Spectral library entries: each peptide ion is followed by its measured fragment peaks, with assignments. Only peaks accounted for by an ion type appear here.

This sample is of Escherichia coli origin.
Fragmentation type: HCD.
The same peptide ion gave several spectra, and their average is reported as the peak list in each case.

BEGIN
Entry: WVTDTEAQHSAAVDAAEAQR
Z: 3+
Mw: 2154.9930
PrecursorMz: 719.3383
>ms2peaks
[158.092,9] [y1-NH3]
[159.092,72] [Imm-W]
[175.119,40] [y1]
[200.103,7] [int. AQ]
[225.098,9] [int. HS]
[231.097,10] [int. TE]
[258.160,100] [a2]
[286.155,22] [b2]
[374.214,23] [y3]
[503.257,9] [y4]
[574.294,12] [y5]
[604.295,8] [y12-H2O++]
[613.299,11] [y12++]
[645.331,60] [y6]
[646.342,10] [y6 13C]
[760.357,35] [y7]
[827.894,9] [y16++]
[859.425,21] [y8]
[926.922,7] [y18-H2O++]
[930.462,27] [y9]
[935.929,30] [y18++]
[1001.500,33] [y10]
[1088.532,53] [y11]
[1225.592,30] [y12]
END
How sure: 0.99

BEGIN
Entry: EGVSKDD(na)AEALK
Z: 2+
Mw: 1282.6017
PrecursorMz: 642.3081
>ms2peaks
[102.055,12] [a1]
[129.102,100] [y1-H2O]
[130.087,65] [y1-NH3]
[147.113,92] [y1]
[157.134,15] [int. AL-CO]
[169.061,19] [b2-H2O]
[185.129,20] [int. AL]
[187.072,44] [b2]
[216.135,15] [int. SK]
[260.197,27] [y2]
[331.234,11] [y3]
[503.708,10] [b10-H2O++]
[577.791,11] [y11++]
[633.298,19] [prec-H2O++]
[753.301,13] [b7]
[783.347,24] [y7]
[911.447,15] [y8]
[925.391,11] [a9]
[935.370,14] [b9-H2O]
[953.381,26] [b9]
[980.469,12] [y9-H2O]
[996.423,31] [a10]
[998.477,48] [y9]
[1006.410,11] [b10-H2O]
[1024.418,26] [b10]
[1109.509,28] [a11]
[1137.514,10] [b11]
END
How sure: 0.99

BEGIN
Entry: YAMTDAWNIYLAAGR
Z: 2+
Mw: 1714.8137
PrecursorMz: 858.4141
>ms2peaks
[136.076,78] [Imm-Y]
[159.092,23] [Imm-W]
[175.120,27] [y1]
[207.113,60] [a2]
[232.141,22] [y2]
[233.095,19] [int. MT]
[235.108,95] [b2]
[303.178,28] [y3]
[348.123,17] [int. MTD]
[374.216,43] [y4]
[487.300,31] [y5]
[650.365,83] [y6]
[763.450,38] [y7]
[877.493,96] [y8]
[1063.569,100] [y9]
[1134.608,61] [y10]
[1249.636,65] [y11]
[1350.683,68] [y12]
[1481.724,28] [y13]
END
How sure: 0.99

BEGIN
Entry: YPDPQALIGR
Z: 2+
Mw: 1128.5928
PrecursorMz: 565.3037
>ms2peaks
[175.119,14] [y1]
[226.118,12] [int. PQ]
[232.141,10] [y2]
[233.128,14] [a2]
[261.123,11] [b2]
[376.149,20] [b3]
[377.732,66] [y7++]
[458.309,11] [y4]
[483.772,30] [y9++]
[529.346,19] [y5]
[657.405,10] [y6]
[672.305,9] [b6]
[754.457,100] [y7]
[869.484,32] [y8]
[966.536,13] [y9]
END
How sure: 0.99